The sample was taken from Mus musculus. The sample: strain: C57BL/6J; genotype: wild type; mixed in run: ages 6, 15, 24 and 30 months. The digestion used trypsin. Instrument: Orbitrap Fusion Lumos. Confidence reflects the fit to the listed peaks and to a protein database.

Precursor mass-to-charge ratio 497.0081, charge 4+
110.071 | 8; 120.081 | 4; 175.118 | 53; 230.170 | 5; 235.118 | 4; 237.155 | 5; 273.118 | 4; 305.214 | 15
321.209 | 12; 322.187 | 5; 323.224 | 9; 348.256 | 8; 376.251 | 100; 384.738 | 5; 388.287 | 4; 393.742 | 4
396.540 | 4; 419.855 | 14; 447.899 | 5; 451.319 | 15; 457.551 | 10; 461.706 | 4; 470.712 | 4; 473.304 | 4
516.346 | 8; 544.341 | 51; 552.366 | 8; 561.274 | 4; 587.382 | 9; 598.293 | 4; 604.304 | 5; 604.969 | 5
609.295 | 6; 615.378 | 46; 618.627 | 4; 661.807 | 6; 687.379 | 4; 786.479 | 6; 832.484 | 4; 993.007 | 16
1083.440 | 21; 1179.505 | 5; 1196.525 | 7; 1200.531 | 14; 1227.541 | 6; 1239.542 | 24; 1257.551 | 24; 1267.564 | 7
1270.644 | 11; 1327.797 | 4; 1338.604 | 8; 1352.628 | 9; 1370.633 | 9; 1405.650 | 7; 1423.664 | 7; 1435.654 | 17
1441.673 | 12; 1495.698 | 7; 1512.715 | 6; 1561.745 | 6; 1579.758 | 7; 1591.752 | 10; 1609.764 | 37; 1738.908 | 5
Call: [+304.2071]-APAAIGPYSQAVQVDR, carrying a calcium ion in place of two protons (+37.947 Da) at an undetermined site (90%)
Source protein: 2-iminobutanoate/2-iminopropanoate deaminase (Rida, P52760)
Location: 14-29
Taxon: Mus musculus
Observed mass: 1984.003 Da
Peaks accounted for:
- 175.118: y1
- 305.214: whole tag
- 348.256: a1
- 376.251: b1
- 461.706: y8-H2O(2+)
- 470.712: y8(2+)
- 473.304: b2
- 516.346: a3
- 544.341: b3
- 587.382: a4
- 615.378: b4
- 993.007: p(2+)
- 1200.531: y10
- 1239.542: y11-H2O
- 1257.551: y11
- 1352.628: y12-H2O
- 1370.633: y12
- 1423.664: y13-H2O
- 1441.673: y13
- 1512.715: y14
- 1591.752: y15-H2O
- 1609.764: y15